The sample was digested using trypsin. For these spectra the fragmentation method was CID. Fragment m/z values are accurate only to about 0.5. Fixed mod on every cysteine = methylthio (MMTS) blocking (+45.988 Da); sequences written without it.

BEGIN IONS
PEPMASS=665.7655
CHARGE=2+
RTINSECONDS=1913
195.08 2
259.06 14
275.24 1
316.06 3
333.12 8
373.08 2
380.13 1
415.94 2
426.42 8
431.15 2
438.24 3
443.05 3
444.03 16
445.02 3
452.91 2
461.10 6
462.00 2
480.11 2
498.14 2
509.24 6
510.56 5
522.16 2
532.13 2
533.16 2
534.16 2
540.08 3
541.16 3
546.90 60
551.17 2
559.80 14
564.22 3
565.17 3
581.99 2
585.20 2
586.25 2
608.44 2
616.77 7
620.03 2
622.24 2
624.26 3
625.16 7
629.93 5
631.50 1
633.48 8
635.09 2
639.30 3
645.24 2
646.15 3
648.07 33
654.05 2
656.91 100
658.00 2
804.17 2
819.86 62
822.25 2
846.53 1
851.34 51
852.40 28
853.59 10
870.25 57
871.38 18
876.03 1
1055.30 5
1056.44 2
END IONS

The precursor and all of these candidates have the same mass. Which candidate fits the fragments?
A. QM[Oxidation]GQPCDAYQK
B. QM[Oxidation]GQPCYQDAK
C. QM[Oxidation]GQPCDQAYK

Answer: A
Totals of matched b and y ions: 9 for A, 5 for B and 7 for C.

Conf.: 99%
Identified fragments: b2-NH3 259.06; b3-NH3 316.06; b3 333.12; y3 438.24; b4-H2O 443.05; b4-NH3 444.03; b4-NH3+i 445.02; b4 461.10; b4+i 462.00; y4 509.24; b5-H2O 540.08; y5 624.26; parent-H2O²⁺ 656.91; y7 870.25; y7+i 871.38; y9 1055.30; y9+i 1056.44